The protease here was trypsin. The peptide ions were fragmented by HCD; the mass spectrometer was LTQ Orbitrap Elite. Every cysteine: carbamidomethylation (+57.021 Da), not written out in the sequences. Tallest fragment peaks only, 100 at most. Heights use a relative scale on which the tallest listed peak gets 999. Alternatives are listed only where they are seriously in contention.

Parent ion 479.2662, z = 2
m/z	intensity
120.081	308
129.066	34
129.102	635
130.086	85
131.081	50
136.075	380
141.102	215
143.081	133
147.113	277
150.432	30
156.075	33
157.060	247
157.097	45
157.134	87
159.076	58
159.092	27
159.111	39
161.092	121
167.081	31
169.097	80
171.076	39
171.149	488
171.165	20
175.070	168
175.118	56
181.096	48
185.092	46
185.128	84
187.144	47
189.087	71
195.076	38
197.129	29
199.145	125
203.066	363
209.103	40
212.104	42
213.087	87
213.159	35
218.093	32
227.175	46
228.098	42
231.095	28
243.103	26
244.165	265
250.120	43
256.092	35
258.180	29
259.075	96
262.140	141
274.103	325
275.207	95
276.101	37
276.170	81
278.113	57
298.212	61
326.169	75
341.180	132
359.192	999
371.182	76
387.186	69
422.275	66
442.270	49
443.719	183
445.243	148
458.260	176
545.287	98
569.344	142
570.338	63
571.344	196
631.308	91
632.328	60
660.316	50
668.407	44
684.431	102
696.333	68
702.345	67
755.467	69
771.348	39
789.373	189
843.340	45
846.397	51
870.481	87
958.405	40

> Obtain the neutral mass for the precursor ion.
Result 956.518 Da; calc: (m/z − 1.00728) × 2.

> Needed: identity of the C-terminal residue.
K (lysine).

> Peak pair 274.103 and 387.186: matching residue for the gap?
The gap amounts to 113.083; the matching residue is leucine or isoleucine (L/I) at residue mass 113.084.

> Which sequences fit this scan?
- SDALLVPDK | almost certain

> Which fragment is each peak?
y1-H2O 129.10, y1-NH3 130.09, y1 147.11, a2 175.07, b2 203.07, b3-H2O 256.09, y2 262.14, b3 274.10, internal-ALL 298.21, y3-H2O 341.18, y3 359.19, b4 387.19, y4 458.26, y5 571.34, y6 684.43, y7 755.47

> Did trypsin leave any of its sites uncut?
It has none.